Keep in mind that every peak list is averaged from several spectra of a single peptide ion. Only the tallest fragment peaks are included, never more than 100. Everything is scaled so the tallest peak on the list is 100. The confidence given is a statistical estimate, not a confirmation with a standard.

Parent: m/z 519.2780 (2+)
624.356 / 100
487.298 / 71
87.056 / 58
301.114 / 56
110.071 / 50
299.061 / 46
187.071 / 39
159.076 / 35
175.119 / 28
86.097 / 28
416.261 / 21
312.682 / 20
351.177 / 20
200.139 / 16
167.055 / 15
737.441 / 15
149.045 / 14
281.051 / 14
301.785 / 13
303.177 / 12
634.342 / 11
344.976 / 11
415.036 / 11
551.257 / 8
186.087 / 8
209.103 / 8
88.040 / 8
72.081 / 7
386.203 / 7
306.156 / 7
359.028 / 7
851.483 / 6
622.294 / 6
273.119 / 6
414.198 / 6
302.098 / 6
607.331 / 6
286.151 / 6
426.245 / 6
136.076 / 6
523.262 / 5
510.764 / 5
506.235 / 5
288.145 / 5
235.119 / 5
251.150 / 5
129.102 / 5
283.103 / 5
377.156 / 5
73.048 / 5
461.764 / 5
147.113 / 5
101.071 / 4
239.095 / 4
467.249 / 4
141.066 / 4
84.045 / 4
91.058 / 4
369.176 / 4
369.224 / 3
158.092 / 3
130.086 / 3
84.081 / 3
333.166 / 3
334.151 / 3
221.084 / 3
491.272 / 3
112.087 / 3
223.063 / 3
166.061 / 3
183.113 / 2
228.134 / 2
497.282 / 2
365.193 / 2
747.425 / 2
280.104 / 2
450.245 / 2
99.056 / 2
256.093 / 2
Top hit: DANIHAIQR (99%)
Mods: none
Chemical formula: C43H72N16O14
Monoisotopic mass: 1036.5414 Da
Matched intensity: 71%
Protein's organism: Escherichia coli
Assigned peaks: 624.356: y5; 487.298: y4; 87.056: imm. N; 301.114: b3; 110.071: imm. H; 187.071: b2; 159.076: a2; 175.119: y1; 86.097: imm. L/I; 416.261: y3; 312.682: y5^2; 200.139: internal-NI-CO; 737.441: y6; 303.177: y2; 551.257: b5; 186.087: internal-AN; 209.103: internal-HA; 88.040: a1; 386.203: a4; 851.483: y7; 622.294: b6; 273.119: a3; 414.198: b4; 607.331: y5-NH3; 286.151: y2-NH3; 426.245: y7^2; 523.262: a5; 510.764: parent-NH3^2; 251.150: internal-IH; 283.103: b3-H2O; 461.764: y8^2; 101.071: imm. Q; 84.045: imm. Q-NH3; 369.224: y6^2; 158.092: y1-NH3; 112.087: imm. R-NH3; 228.134: internal-NI; 365.193: internal-NIH; 450.245: internal-HAIQ

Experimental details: The sample comes from Escherichia coli. The fragments were produced by HCD.